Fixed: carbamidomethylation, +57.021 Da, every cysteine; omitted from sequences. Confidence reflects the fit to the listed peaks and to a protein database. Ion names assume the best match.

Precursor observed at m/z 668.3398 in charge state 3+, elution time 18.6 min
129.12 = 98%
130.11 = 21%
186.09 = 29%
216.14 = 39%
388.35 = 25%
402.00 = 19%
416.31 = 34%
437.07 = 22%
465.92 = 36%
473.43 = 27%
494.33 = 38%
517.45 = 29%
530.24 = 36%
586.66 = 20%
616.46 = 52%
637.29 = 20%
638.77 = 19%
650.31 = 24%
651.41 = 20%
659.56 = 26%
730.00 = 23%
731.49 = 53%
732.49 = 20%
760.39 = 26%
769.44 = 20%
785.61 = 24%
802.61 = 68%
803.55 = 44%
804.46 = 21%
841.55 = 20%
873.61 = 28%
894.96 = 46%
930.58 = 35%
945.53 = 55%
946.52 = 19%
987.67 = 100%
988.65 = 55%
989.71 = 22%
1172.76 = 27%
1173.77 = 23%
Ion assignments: y1-H2O 129.12, b2 216.14, y3 388.35, y7^2 402.00, b4 416.31, y9^2 465.92, b10^2 473.43, y10^2 494.33, y4 517.45, y11^2 or y17^3 530.24, y13^2 586.66, y5 616.46, b15^2 637.29, y16^2 730.00, y6 731.49, y6+i 732.49, b7 760.39, y17-H2O^2 or y7-NH3 785.61, y7 802.61, y7+i 803.55, y8 873.61, y9 930.58, b10 945.53, b10+i 946.52, y10 987.67, y10+i 988.65, y13 1172.76, y13+i 1173.77
Best candidate: SKAEETNAGGAGGAADVEKLK
Match probability: 99%
Molecular formula: C82H139N25O33; Share of listed intensity explained: 79%; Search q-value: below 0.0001; From protein: G protein gamma domain-containing protein (TGME49_252880, S8FDT0); Residues: 2399-2419; Taxon: Toxoplasma gondii; Observed mass: 2001.998 Da; Residues whose order the peaks leave open: S1-K2, A3-E4, T6-N7, K19-K21

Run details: Biological source: Toxoplasma gondii. Digested with trypsin. Data were collected on Orbitrap Eclipse. Expect fragment mass errors of up to 0.5 m/z.